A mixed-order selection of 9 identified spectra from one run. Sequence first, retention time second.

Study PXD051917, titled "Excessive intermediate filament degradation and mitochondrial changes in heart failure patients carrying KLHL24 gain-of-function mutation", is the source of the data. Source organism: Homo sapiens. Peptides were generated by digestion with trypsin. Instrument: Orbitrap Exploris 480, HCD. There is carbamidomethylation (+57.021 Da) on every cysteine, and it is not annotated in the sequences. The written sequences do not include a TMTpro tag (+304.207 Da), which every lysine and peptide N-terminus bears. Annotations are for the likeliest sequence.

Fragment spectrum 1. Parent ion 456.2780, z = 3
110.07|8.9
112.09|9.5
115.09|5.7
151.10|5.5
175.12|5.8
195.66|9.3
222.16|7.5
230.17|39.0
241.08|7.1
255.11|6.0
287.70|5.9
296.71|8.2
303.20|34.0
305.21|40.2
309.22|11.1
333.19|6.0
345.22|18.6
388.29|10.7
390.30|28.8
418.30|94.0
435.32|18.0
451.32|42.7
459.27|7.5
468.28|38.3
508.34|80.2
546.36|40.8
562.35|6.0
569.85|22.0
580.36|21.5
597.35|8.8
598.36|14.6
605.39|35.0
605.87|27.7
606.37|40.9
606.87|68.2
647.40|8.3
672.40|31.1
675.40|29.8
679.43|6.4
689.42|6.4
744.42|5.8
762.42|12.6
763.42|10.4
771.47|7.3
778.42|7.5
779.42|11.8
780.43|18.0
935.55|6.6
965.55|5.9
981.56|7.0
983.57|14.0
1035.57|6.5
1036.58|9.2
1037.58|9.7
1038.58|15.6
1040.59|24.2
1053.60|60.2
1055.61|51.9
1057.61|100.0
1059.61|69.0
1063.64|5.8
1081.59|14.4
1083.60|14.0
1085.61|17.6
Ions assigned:
451.32,y1
508.34,y2
605.39,y3
303.20,y3²⁺
418.30,b1
546.36,b2
675.40,b3
744.42,b4-H2O
390.30,a1
647.40,a3
305.21,cleaved tag
Possible identities:
1. IQESPGK (0.99)
Elution time: 64.1 minutes

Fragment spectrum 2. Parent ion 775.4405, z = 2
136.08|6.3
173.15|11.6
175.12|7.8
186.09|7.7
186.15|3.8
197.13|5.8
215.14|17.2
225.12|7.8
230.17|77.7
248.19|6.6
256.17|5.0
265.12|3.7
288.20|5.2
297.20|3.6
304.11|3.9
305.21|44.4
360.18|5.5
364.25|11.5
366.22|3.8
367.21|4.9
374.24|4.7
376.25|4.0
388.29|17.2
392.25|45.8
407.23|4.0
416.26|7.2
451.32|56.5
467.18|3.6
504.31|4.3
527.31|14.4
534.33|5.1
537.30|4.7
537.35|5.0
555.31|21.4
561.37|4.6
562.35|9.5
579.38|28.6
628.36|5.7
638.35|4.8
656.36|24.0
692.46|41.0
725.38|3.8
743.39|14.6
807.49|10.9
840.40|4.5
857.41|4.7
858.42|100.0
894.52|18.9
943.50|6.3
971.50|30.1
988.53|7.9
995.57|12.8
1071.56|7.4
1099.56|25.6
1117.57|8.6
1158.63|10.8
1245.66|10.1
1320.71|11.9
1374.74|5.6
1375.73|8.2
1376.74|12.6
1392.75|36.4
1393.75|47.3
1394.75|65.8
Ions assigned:
451.32,y1
579.38,y2
692.46,y3
807.49,y4
894.52,y5
995.57,y6
1158.63,y7
392.25,b1
555.31,b2
656.36,b3
743.39,b4
858.42,b5
971.50,b6
1099.56,b7
561.37,y2-H2O
562.35,y2-NH3
537.30,b2-H2O
638.35,b3-H2O
725.38,b4-H2O
364.25,a1
527.31,a2
628.36,a3
943.50,a6
1071.56,a7
265.12,int. YT
304.11,int. TSD
467.18,int. YTSD
136.08,immonium Y
305.21,cleaved tag
Possible identities:
1. SYTSDLQK (0.99)
Elution time: 73.4 minutes

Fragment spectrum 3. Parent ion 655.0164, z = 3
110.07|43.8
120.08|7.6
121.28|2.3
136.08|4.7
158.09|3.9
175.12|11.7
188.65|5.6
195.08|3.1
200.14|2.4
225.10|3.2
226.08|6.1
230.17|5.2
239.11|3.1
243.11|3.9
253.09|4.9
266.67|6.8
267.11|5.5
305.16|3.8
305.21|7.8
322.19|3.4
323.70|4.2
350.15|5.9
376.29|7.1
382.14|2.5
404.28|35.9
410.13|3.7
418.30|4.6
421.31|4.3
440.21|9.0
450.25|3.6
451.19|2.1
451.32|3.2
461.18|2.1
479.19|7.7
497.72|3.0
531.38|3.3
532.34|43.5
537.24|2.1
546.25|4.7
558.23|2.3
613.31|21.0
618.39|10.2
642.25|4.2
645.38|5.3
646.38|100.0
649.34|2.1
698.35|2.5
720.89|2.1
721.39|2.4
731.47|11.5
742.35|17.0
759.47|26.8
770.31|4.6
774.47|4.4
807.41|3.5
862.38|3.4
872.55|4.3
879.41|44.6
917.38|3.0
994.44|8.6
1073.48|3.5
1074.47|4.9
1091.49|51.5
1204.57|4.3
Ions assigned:
175.12,y1
322.19,y2
450.25,y3
613.31,y4
742.35,y5
879.41,y6
440.21,y6²⁺
994.44,y7
497.72,y7²⁺
1091.49,y8
546.25,y8²⁺
1204.57,y9
404.28,b1
532.34,b2
646.38,b3
759.47,b4
872.55,b5
158.09,y1-NH3
305.16,y2-NH3
862.38,y6-NH3
1073.48,y8-H2O
1074.47,y8-NH3
537.24,y8-H2O²⁺
376.29,a1
618.39,a3
731.47,a4
649.34,parent-NH3³⁺
225.10,int. DH-CO
239.11,int. HE-CO
243.11,int. QN
253.09,int. DH
267.11,int. HE
350.15,int. PDH
382.14,int. DHE
479.19,int. PDHE
558.23,int. HEYQ
642.25,int. PDHEY
770.31,int. PDHEYQ
110.07,immonium H
120.08,immonium F
136.08,immonium Y
305.21,cleaved tag
Possible identities:
1. VQNLLPDHEYQFR (0.99)
Elution time: 95.1 minutes

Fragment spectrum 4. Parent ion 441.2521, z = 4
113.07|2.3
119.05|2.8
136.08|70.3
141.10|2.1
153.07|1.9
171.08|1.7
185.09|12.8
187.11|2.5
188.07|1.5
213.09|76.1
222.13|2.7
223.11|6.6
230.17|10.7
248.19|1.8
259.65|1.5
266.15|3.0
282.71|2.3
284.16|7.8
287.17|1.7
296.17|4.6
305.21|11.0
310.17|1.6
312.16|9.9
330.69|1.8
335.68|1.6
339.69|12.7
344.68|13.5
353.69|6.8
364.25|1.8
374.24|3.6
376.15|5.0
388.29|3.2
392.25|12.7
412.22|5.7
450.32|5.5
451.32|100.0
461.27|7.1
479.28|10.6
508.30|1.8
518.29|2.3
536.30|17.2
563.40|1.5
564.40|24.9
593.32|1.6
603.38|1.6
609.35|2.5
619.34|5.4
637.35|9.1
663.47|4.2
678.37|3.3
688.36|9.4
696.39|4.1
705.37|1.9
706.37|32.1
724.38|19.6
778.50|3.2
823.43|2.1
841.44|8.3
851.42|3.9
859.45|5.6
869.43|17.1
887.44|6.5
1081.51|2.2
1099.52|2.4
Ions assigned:
451.32,y1
564.40,y2
282.71,y2²⁺
663.47,y3
778.50,y4
392.25,b1
479.28,b2
536.30,b3
637.35,b4
724.38,b5
887.44,b6
1099.52,b8
461.27,b2-H2O
518.29,b3-H2O
619.34,b4-H2O
706.37,b5-H2O
869.43,b6-H2O
1081.51,b8-H2O
364.25,a1
508.30,a3
609.35,a4
696.39,a5
859.45,a6
185.09,int. PD-CO
213.09,int. PD
312.16,int. PDV
376.15,int. YPD
136.08,immonium Y
305.21,cleaved tag
Possible identities:
1. SSGTSYPDVLK (0.99)
Elution time: 85.3 minutes

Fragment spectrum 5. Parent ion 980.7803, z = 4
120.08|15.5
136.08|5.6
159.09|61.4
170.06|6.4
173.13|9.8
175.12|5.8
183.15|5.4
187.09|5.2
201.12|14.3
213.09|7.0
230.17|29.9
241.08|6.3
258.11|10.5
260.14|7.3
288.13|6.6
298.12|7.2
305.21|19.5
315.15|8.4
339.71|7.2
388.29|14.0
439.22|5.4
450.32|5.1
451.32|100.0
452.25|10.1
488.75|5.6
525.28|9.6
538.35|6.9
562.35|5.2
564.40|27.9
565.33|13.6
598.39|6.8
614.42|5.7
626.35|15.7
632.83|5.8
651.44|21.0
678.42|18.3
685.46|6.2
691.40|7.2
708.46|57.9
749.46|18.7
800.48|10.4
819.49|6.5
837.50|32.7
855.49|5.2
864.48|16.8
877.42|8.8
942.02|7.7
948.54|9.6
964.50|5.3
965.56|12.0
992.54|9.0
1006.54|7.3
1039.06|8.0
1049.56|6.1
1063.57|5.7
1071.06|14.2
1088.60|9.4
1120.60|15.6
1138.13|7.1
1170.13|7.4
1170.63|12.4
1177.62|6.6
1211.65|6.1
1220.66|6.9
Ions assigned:
451.32,y1
564.40,y2
651.44,y3
708.46,y4
837.50,y5
965.56,y6
452.25,b1
565.33,b2
678.42,b3
749.46,b4
864.48,b5
992.54,b6
1049.56,b7
1177.62,b8
942.02,b11²⁺
1006.54,b12²⁺
1071.06,b13²⁺
1120.60,b14²⁺
1170.13,b15²⁺
1220.66,b16²⁺
819.49,y5-H2O
948.54,y6-NH3
614.42,b3-CH4SO
685.46,b4-CH4SO
800.48,b5-CH4SO
1211.65,b16-H2O²⁺
173.13,int. VT-CO
201.12,int. VT
258.11,int. QE
260.14,int. TW-CO
288.13,int. TW
315.15,int. WQ
562.35,int. KE
691.40,int. KEE
159.09,immonium W
305.21,cleaved tag
1170.63,b15²⁺ M+1
Possible identities:
1. M(ox)LLADQGQSWKEEVVTVETWQEGSLK (0.99)
Elution time: 127.2 minutes

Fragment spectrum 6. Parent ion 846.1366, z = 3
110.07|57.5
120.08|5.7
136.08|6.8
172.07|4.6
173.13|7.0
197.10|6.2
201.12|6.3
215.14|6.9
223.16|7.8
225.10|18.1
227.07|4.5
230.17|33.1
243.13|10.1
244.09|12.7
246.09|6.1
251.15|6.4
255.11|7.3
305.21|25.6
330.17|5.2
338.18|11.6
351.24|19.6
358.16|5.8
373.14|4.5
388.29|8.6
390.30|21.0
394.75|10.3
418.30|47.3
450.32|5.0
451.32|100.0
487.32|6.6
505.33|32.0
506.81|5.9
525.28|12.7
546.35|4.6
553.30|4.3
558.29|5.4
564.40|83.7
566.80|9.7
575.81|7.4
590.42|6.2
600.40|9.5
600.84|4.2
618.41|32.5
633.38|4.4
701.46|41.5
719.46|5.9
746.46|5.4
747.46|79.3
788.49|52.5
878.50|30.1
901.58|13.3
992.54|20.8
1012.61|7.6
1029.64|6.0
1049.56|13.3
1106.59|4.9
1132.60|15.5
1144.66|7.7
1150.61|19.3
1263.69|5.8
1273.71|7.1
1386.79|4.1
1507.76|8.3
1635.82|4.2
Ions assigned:
451.32,y1
564.40,y2
701.46,y3
351.24,y3²⁺
788.49,y4
394.75,y4²⁺
901.58,y5
1029.64,y6
1144.66,y7
1273.71,y8
1386.79,y9
418.30,b1
505.33,b2
618.41,b3
747.46,b4
878.50,b5
992.54,b6
1049.56,b7
1150.61,b8
1263.69,b9
1507.76,b11
1635.82,b12
1012.61,y6-NH3
506.81,y6-NH3²⁺
487.32,b2-H2O
600.40,b3-H2O
1132.60,b8-H2O
390.30,a1
590.42,a3
719.46,a4
172.07,int. NG
173.13,int. SI-CO
197.10,int. SH-CO
201.12,int. SI
215.14,int. TL
223.16,int. HL-CO
225.10,int. SH
243.13,int. IE
244.09,int. DQ
246.09,int. MN
251.15,int. HL
330.17,int. SIE
338.18,int. LSH
358.16,int. LED
373.14,int. EDQ
110.07,immonium H
305.21,cleaved tag
Possible identities:
1. ISIEMNGTLEDQLSHLK (0.99)
Elution time: 118.0 minutes

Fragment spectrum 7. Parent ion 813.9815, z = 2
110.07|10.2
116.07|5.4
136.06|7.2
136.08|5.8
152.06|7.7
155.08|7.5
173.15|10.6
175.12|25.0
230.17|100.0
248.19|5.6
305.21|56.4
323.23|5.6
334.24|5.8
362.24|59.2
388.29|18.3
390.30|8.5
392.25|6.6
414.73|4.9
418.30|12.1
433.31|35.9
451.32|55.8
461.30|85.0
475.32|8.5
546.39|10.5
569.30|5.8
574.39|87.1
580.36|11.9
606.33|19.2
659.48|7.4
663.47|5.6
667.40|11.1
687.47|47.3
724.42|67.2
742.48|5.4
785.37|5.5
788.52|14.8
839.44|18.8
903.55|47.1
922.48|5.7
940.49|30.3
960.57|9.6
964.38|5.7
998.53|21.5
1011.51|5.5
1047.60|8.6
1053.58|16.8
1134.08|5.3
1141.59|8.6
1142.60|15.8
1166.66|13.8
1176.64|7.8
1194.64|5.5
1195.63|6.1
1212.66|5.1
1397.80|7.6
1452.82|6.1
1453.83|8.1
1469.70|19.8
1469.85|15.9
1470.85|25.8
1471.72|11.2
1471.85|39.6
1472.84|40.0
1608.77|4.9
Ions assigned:
451.32,y1
580.36,y2
667.40,y3
724.42,y4
839.44,y5
940.49,y6
1053.58,y7
1166.66,y8
362.24,b1
461.30,b2
574.39,b3
687.47,b4
788.52,b5
903.55,b6
960.57,b7
1047.60,b8
1176.64,b9
922.48,y6-H2O
334.24,a1
433.31,a2
546.39,a3
659.48,a4
305.21,cleaved tag
Possible identities:
1. GVLLTDGSEK (0.99)
Elution time: 85.3 minutes

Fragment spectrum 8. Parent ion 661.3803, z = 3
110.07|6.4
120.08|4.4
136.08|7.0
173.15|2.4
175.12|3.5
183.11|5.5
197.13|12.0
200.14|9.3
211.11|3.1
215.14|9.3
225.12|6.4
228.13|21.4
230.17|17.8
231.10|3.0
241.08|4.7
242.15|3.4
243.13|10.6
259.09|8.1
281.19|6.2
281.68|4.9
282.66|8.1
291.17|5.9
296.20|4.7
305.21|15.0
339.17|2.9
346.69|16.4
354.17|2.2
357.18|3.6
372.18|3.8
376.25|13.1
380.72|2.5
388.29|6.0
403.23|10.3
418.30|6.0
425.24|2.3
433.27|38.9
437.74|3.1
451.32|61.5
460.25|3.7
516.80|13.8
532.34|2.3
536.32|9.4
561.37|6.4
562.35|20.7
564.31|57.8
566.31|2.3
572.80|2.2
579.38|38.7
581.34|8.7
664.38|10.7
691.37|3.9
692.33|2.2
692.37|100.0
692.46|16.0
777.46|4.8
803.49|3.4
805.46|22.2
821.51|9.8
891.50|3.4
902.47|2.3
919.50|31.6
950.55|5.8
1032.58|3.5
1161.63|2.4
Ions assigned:
451.32,y1
579.38,y2
692.46,y3
821.51,y4
950.55,y5
376.25,b1
433.27,b2
564.31,b3
692.37,b4
805.46,b5
919.50,b6
1032.58,b7
1161.63,b8
561.37,y2-H2O
562.35,y2-NH3
281.68,y2-NH3²⁺
803.49,y4-H2O
902.47,b6-NH3
536.32,a3
664.38,a4
777.46,a5
891.50,a6
200.14,int. LN-CO
215.14,int. LE-CO
225.12,int. LE-H2O
228.13,int. LN
231.10,int. EE-CO
241.08,int. EE-H2O
242.15,int. QL
243.13,int. LE
259.09,int. EE
339.17,int. NLE-H2O
354.17,int. LEE-H2O
357.18,int. NLE
372.18,int. LEE
305.21,cleaved tag
Possible identities:
1. AGMQLNLEELQK (0.99)
Elution time: 105.4 minutes

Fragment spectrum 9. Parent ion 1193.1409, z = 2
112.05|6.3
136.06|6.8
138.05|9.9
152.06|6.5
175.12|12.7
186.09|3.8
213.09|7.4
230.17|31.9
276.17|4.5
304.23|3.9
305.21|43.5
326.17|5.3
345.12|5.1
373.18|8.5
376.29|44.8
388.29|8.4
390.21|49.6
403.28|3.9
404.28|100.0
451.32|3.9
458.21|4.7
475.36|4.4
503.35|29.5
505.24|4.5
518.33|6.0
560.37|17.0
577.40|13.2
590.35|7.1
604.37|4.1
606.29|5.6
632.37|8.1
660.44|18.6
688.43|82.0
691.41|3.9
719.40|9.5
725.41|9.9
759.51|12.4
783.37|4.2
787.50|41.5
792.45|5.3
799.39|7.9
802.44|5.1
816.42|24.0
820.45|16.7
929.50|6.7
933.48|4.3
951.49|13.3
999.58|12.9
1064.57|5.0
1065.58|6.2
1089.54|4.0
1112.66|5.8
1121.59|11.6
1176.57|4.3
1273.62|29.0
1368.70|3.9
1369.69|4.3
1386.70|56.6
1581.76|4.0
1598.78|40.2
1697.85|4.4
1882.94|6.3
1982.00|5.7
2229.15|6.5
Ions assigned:
175.12,y1
276.17,y2
390.21,y3
505.24,y4
606.29,y5
816.42,y7
929.50,y8
1089.54,y9
1176.57,y10
1273.62,y11
1386.70,y12
1598.78,y14
1697.85,y15
1882.94,y17
1982.00,y18
404.28,b1
503.35,b2
560.37,b3
688.43,b4
787.50,b5
999.58,b7
1112.66,b8
373.18,y3-NH3
799.39,y7-NH3
1368.70,y12-H2O
1581.76,y14-NH3
376.29,a1
475.36,a2
660.44,a4
759.51,a5
186.09,int. GQ
213.09,int. PD
326.17,int. PDL
345.12,int. PSC
458.21,int. LPSC
305.21,cleaved tag
1369.69,y12-H2O M+1
Possible identities:
1. VVGQVPDLPSCLPLTDNTR (0.99)
Elution time: 113.2 minutes